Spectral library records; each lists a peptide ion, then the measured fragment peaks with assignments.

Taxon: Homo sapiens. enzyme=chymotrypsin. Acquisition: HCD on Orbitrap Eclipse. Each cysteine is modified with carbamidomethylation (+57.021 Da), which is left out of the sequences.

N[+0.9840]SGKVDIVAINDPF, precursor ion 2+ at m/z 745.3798
120.080(14) "imm F"
129.102(17)
132.101(4)
136.075(18)
159.091(6)
159.113(5)
166.086(16) "y1"
171.112(4)
181.097(5)
181.567(19)
182.081(4)
185.091(4)
185.129(6)
188.070(4)
199.107(4)
200.138(9)
201.123(6)
205.096(4)
213.087(5)
215.139(6)
227.103(4)
228.134(7)
238.119(6)
243.133(4)
245.113(5)
263.107(4)
263.139(100) "y2"
274.122(4)
279.170(9)
299.172(4) "int(AIN)"
378.166(12) "y3"
388.184(6) "b4"
414.196(8) "int(AIND)"
487.252(14) "b5"
487.709(5)
501.262(5)
501.704(6)
558.284(4)
565.727(4)
602.279(11) "b6"
657.345(4)
671.372(5)
701.348(5)
715.365(17) "b7"
724.311(8)
772.385(4)
786.419(8)
814.433(19) "b8"
839.339(23)
845.354(5)
885.467(25) "b9"
899.475(4)
905.531(8)
958.423(6)
998.554(11) "b10"
1002.409(11)
1057.502(4)
1102.454(7)
1130.459(30)
1131.465(36)
1227.622(14) "b12"
1241.566(5)
1243.536(4)
1257.682(5)
P(correct): 98%

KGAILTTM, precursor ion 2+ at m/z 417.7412
120.081(25)
129.102(72)
133.032(31)
135.027(19)
143.118(13)
150.058(100) "y1"
152.054(60)
157.097(15)
166.086(14)
167.118(9)
171.113(10)
172.115(15)
173.128(9)
175.107(9)
185.092(12)
185.128(16)
186.125(12) "b2"
187.144(9)
190.053(10)
192.050(7)
197.128(9)
197.165(12)
203.102(14)
217.137(32)
229.155(57)
230.155(11)
240.134(8) "b3-NH3"
242.150(30) "int(GAI)"
251.106(35) "y2"
253.103(27)
257.161(18) "b3"
316.132(18)
318.131(20)
325.224(9)
336.711(15)
340.198(15)
342.250(27) "a4"
353.223(9)
355.231(10) "int(GAIL)"
358.209(11)
370.245(58) "b4"
381.551(24)
381.885(15)
392.220(12)
400.733(7)
427.296(14)
452.250(9)
453.279(16)
454.205(7)
455.334(19) "a5"
471.230(21)
471.294(10)
483.327(22) "b5"
540.368(10)
542.301(8)
566.364(27) "b6-H2O"
568.370(31)
584.375(10) "b6"
585.379(11)
586.380(13)
592.381(8)
655.385(9)
669.417(9)
687.429(9)
P(correct): 99%